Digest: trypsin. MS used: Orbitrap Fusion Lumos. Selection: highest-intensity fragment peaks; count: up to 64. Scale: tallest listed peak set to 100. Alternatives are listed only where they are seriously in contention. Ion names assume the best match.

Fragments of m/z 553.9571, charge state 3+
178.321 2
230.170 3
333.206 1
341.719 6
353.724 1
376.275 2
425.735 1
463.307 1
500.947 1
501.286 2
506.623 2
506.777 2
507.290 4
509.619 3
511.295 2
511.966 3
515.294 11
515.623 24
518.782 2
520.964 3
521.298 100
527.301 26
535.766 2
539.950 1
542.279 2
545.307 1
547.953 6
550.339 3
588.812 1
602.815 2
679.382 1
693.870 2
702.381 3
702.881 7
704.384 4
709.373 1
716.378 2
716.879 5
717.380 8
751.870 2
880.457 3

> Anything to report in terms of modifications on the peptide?
Yes, it carries a TMT 6/10/11-plex tag on the N-terminus, phosphorylation on T4 and a TMT 6/10/11-plex tag on K11.

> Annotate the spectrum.
y1: 376.275
y2: 463.307
y3: 550.339
y4: 679.382
y7: 880.457
y10-H3PO4^2: 588.812
b4-H3PO4^2: 341.719
b8-H3PO4^2: 506.777
prec-H3PO4^3: 521.298
prec-H2O^3: 547.953
cleaved tag: 230.170

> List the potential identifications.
{"[TMT6plex]-RRGT[Phospho]GGSESSK[TMT6plex]": 0.98}

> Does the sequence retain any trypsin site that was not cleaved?
The sequence shows 2: after R1 and R2.

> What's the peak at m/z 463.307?
The annotation at m/z 463.307 is y2, which stands for the last 2 residues (SK), charge 1+.

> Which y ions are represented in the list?
y1, y2, y3, y4 and y7.